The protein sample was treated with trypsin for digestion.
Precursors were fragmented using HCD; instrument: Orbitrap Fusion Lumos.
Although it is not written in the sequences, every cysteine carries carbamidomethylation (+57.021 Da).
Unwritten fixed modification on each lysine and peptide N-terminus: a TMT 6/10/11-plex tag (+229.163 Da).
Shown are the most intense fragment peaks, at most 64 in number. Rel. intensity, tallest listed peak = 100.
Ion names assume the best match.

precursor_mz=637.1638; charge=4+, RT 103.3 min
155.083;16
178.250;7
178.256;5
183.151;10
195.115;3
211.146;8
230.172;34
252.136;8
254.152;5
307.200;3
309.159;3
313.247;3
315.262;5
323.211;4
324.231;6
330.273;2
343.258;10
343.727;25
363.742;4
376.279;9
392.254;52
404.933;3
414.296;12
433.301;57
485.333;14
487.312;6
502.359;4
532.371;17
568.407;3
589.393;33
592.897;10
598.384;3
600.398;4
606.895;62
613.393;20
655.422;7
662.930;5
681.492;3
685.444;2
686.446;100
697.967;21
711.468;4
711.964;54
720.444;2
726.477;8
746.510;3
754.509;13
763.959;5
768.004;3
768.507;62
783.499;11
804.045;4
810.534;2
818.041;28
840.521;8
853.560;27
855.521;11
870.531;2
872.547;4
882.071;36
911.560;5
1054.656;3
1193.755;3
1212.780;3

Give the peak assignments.
- internal GP, 155.08
- internal PI-CO, 183.15
- internal PP, 195.12
- internal PI, 211.15
- tag ion, 230.17
- internal GPP, 252.14
- internal PGV, 254.15
- internal GPPG, 309.16
- a1, 315.26
- internal PIL, 324.23
- b1, 343.26
- y5²⁺, 343.73
- y1, 376.28
- y6²⁺, 392.25
- b2, 414.30
- y2, 433.30
- b3, 485.33
- internal EK, 487.31
- y3, 532.37
- internal KPI, 568.41
- y4, 589.39
- b7-NH3²⁺, 598.38
- internal LEK, 600.40
- b7²⁺, 606.90
- b4, 613.39
- b8²⁺, 655.42
- internal KPIL, 681.49
- y5, 686.45
- b9²⁺, 711.96
- b5, 726.48
- b10²⁺, 768.51
- y6, 783.50
- b11²⁺, 818.04
- y7, 840.52
- b12²⁺, 853.56
- b6, 855.52
- b13²⁺, 882.07
- y8, 911.56
- b7, 1212.78

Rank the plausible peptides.
LAAQLEKPILVAGPPGVGK
Estimated confidence: 99%

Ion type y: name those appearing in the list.
y1, y2, y3, y4, y5, y6, y7 and y8.

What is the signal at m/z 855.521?
The signal at m/z 855.521 is annotated b6: the first 6 residues (LAAQLE), charge 1+.

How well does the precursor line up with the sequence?
The m/z should be 637.1567 in theory, so the error is +11.2 ppm.